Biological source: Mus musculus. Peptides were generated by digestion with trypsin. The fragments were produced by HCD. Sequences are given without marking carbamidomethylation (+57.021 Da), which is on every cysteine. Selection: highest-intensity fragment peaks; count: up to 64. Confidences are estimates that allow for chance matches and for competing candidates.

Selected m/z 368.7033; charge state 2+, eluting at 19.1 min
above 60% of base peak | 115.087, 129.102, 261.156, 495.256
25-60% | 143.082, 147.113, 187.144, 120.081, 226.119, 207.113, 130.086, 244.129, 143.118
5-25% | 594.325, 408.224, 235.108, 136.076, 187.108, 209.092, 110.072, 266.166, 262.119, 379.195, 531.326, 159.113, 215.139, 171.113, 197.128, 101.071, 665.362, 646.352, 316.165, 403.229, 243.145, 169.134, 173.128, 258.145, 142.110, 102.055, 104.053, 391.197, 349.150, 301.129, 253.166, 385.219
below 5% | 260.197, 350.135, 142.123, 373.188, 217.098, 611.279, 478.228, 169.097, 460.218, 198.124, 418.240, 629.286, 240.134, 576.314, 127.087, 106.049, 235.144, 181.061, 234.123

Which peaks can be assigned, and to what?
147.113	y1+ +K
261.156	y2+ +N
408.224	y3+ +F
495.256	y4+ +S
594.325	y5+ +V
665.362	y6+ +A
143.082	b2+ +AA
129.102	y1-H2O+
130.086	y1-NH3+
243.145	y2-H2O+
244.129	y2-NH3+
391.197	y3-NH3+
478.228	y4-NH3+
576.314	y5-H2O+
115.087	a2+
143.118	int. AV-CO
159.113	int. VS-CO
169.097	int. VS-H2O
171.113	int. AV
187.108	int. VS
207.113	int. SF-CO
217.098	int. SF-H2O
234.123	int. FN-CO
235.108	int. SF
240.134	int. AVS-H2O
258.145	int. AVS
262.119	int. FN
349.150	int. SFN
120.081	imm(F)

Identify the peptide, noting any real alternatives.
AAVSFNK (prob. 99%)

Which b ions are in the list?
b2.